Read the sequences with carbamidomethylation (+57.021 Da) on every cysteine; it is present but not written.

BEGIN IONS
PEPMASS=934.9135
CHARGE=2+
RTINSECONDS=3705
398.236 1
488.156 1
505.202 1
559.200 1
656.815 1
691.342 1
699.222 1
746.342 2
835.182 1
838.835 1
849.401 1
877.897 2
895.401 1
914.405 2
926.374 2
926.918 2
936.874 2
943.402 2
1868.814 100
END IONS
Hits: {"DGGEEAEVDKEFETWK": "tentative"}
Fragment assignments:
b5: 488.156
b6: 559.200
y11++: 691.342
precursor: 1868.814

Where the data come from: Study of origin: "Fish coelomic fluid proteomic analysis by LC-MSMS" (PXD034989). enzyme=trypsin. Instrument for these spectra: timsTOF Pro.